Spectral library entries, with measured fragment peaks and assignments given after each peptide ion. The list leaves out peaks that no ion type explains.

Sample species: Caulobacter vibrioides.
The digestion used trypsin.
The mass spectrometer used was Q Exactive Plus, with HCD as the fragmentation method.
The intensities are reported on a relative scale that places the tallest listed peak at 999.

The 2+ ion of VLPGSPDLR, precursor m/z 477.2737
70.066	999	immonium P
72.082	505	immonium V
86.097	499	immonium L/I
127.086	52	internal-PG-CO
155.081	279	internal-PG
175.119	98	y(1)
185.165	738	a(2)
213.087	50	internal-PD
213.159	179	b(2)
242.113	235	internal-PGS
250.644	21	y(4)²⁺
282.108	13	internal-SPD-H2O
285.155	79	y(5)-H2O²⁺
288.203	980	y(2)
300.118	14	internal-SPD
362.193	136	y(7)-H2O²⁺
371.197	675	y(7)²⁺
403.233	15	y(3)
427.735	14	y(8)²⁺
454.192	203	internal-PGSPD
483.256	15	y(4)-NH3
500.281	142	y(4)
587.313	150	y(5)
644.334	433	y(6)
741.388	631	y(7)
Probability correct: 0.99

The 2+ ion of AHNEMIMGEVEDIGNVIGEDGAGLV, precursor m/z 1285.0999
209.104	144	b(2)
244.093	105	internal-NE
271.140	146	internal-GNV
301.113	175	internal-DGAG
323.146	124	b(3)
452.190	155	b(4)
583.229	717	b(5)
696.314	999	b(6)
699.339	144	y(8)-H2O
717.336	335	y(8)
827.353	710	b(7)
830.431	185	y(9)
884.371	150	b(8)
1013.424	668	b(9)
1112.481	720	b(10)
1241.525	190	b(11)
1356.568	520	b(12)
1469.637	915	b(13)
1640.696	182	b(15)
1739.771	815	b(16)
1852.873	627	b(17)
Probability correct: 0.99

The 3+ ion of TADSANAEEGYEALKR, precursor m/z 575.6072
84.045	102	immonium E-H2O
87.056	56	immonium N
88.040	33	immonium D
102.055	115	immonium E
112.087	80	immonium R-NH3
136.076	113	immonium Y
145.097	999	a(2)
155.081	41	b(2)-H2O
157.108	107	y(1)-H2O
158.092	121	y(1)-NH3
173.092	367	b(2)
175.119	884	y(1)
256.092	138	internal-ADS-H2O
257.125	36	internal-ANA
273.118	35	internal-SAN
274.102	48	internal-ADS
288.117	59	b(3)
303.213	64	y(2)
315.130	33	internal-NAE
388.147	32	internal-DSAN
416.298	46	y(3)
487.335	107	y(4)
583.298	44	y(10)²⁺
616.377	81	y(5)
640.318	47	y(11)²⁺
675.835	32	y(12)²⁺
719.345	38	y(13)²⁺
776.859	36	y(14)²⁺
779.439	45	y(6)
836.462	213	y(7)
965.503	192	y(8)
1094.548	143	y(9)
1165.583	59	y(10)
Probability correct: 0.99

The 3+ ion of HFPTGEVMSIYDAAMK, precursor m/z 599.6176
129.102	166	y(1)-H2O
136.076	292	immonium Y
147.113	170	y(1)
173.129	353	internal-SI-CO
187.071	166	internal-GE
191.085	53	internal-MS-CO
199.108	46	internal-PT
201.069	49	internal-MS-H2O
201.124	167	internal-SI
219.080	58	internal-MS
257.140	327	a(2)
258.109	62	internal-DAA
278.153	203	y(2)
279.097	70	internal-YD
285.135	683	b(2)
349.191	177	y(3)
350.135	174	internal-YDA
385.171	304	internal-PTGE
420.228	348	y(4)
421.170	155	internal-YDAA
484.239	174	internal-PTGEV
535.254	256	y(5)
540.257	135	b(5)
669.298	999	b(6)
698.317	799	y(6)
740.370	82	a(7)
750.358	60	b(7)-H2O
768.367	845	b(7)
811.401	185	y(7)
898.432	604	y(8)
968.434	143	b(9)-H2O
986.437	71	b(9)
1029.468	134	y(9)
Probability correct: 0.99